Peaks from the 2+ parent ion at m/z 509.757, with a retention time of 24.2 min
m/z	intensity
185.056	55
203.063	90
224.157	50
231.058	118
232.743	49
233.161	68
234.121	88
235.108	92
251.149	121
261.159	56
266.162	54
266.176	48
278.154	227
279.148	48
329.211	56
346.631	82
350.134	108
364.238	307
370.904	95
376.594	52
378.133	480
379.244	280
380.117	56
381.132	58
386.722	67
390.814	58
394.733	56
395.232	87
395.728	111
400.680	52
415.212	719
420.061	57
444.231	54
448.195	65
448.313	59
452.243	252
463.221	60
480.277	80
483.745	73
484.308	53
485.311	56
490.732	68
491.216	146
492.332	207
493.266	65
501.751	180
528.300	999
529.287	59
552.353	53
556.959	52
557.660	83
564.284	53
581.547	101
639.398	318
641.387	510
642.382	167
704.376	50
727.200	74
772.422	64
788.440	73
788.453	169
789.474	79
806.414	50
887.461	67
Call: DDFILHKM (99%)
Modified residues: none
Molecular formula: C46H71N11O13S
Calculated mass: 1017.4954 Da
Share of listed intensity explained: 59%
Bonds covered: 6 of 7
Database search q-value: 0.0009
Protein match: Protein kinase C theta type (Prkcq, Q02111)
Location: 378-385
Order taken from the database: K7-M8
Assigned peaks:
  203.063 a2
  231.058 b2
  251.149 internal LH
  261.159 internal FI
  266.162 internal HK
  278.154 y2
  350.134 a3
  364.238 internal ILH
  378.133 b3
  379.244 internal LHK
  394.733 y6++
  415.212 y3
  452.243 y7++
  463.221 a4
  491.216 b4
  492.332 internal ILHK
  528.300 y4
  641.387 y5
  788.453 y6

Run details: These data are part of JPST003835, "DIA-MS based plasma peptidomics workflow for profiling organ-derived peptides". The origin of the sample is Mus musculus. Sample conditions: material: plasma; extract: endogenous peptide extract. The workflow contained no protease digestion step. Analysis was carried out on timsTOF HT.